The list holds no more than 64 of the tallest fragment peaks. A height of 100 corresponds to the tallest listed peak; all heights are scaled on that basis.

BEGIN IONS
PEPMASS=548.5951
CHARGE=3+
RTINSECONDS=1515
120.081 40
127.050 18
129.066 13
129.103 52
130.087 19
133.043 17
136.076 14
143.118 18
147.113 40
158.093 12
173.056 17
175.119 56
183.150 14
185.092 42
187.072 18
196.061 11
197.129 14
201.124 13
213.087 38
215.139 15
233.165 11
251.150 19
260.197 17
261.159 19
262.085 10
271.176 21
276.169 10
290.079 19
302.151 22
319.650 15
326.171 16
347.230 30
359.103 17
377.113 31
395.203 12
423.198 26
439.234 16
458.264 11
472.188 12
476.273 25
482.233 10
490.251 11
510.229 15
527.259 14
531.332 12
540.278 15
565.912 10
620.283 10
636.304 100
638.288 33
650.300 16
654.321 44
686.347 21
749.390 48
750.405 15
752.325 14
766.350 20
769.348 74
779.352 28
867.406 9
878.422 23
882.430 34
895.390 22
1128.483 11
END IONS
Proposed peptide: GDIHSQQEIC(cam)ESLK, 99%
Modifications: carbamidomethylation on C10; Formula: C67H110N20O26S; Monoisotopic mass: 1642.7621 Da; Mass error: +0.8 ppm; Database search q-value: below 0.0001; Precursor neutral mass: 1642.763 Da
Peaks accounted for: [(129.103, "y1-H2O"), (130.087, "y1-NH3"), (133.043, "imm C(cam)"), (147.113, "y1"), (173.056, "b2"), (260.197, "y2"), (319.650, "b6²⁺"), (347.230, "y3"), (359.103, "internal-C(cam)ES-H2O"), (377.113, "internal-C(cam)ES"), (395.203, "a4"), (423.198, "b4"), (458.264, "y4-H2O"), (476.273, "y4"), (482.233, "a5"), (510.229, "b5"), (620.283, "b6-H2O"), (636.304, "y5"), (638.288, "b6"), (749.390, "y6"), (766.350, "b7"), (878.422, "y7"), (895.390, "b8")]

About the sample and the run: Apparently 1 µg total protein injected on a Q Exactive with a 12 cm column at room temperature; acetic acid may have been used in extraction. The enzyme used for digestion was trypsin. For these spectra the fragmentation method was HCD.